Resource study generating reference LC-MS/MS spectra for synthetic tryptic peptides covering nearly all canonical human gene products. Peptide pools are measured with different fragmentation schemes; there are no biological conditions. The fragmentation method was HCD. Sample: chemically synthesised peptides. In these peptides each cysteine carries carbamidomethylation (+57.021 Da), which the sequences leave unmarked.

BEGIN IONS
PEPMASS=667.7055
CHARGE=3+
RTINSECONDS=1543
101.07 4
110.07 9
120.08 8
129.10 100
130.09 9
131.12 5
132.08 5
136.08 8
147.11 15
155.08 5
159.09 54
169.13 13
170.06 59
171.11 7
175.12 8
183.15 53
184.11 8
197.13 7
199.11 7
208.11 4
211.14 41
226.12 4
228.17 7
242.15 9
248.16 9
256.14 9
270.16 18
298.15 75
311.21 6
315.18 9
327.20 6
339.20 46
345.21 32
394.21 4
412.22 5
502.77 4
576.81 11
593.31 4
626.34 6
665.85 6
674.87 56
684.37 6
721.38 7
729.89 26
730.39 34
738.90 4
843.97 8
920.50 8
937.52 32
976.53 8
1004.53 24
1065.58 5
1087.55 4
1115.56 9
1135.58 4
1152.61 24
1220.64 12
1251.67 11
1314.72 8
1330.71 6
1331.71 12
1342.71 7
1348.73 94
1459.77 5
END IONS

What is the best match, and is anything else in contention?
1. WKPLQPVSQPRGPGQPTK: 99%

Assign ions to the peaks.
101.07 Imm-Q
129.10 y1-H2O
130.09 y1-NH3
147.11 y1
155.08 int. GP
159.09 Imm-W
169.13 int. PV-CO
171.11 int. PT-CO
183.15 int. PL-CO
197.13 int. PV
199.11 int. PT
211.14 int. PL
226.12 int. QP
242.15 int. LQ
248.16 y2
298.15 b2-NH3
315.18 b2
327.20 y3-H2O
339.20 int. PLQ
345.21 y3
412.22 y8-NH3^2
576.81 y11^2
593.31 int. PRGPGQ
626.34 y12^2
674.87 y13^2
684.37 y7
729.89 y14-H2O^2
730.39 y14-NH3^2
738.90 y14^2
843.97 y16^2
920.50 y9-NH3
937.52 y9
1065.58 y10
1135.58 y11-NH3
1152.61 y11
1251.67 y12
1330.71 y13-H2O
1331.71 y13-NH3
1348.73 y13
1459.77 y14-NH3